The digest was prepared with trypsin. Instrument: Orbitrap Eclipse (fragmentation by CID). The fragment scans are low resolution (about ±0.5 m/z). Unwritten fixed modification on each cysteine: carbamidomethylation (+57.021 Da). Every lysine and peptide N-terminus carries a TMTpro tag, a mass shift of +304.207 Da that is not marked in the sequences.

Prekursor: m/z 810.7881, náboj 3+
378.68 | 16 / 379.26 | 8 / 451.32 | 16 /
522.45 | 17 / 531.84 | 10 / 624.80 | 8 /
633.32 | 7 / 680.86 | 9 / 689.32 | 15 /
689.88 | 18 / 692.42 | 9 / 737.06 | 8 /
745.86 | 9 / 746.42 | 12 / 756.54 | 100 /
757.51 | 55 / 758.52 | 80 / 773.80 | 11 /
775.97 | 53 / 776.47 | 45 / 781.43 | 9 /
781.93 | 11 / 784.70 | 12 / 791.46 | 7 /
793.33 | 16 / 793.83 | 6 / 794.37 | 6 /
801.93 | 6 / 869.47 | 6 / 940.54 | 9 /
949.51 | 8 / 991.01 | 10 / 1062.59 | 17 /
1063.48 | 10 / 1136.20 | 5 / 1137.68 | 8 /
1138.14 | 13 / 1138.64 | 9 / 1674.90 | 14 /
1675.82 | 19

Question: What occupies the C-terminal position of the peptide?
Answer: Lysine, i.e. K.

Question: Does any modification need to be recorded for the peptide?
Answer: No, nothing to report.

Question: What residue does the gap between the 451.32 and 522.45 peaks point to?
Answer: Difference 71.13, in line with alanine (A) (residue mass 71.04).

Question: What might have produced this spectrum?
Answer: EAQGTTGLGEEIAIPHAK
Assignment confidence: 99%
Other contenders: none close

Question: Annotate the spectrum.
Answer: 378.68 y4(2+), 451.32 y1, 522.45 y2, 531.84 b8(2+), 624.80 b10(2+), 633.32 b3, 689.32 b11(2+), 737.06 b12-H2O(2+), 745.86 b12(2+), 756.54 y4, 757.51 y4 isotope, 781.43 b13(2+), 791.46 b5, 869.47 y5, 940.54 y6, 949.51 b7, 991.01 b17(2+), 1062.59 b8, 1063.48 b8 isotope, 1674.90 b14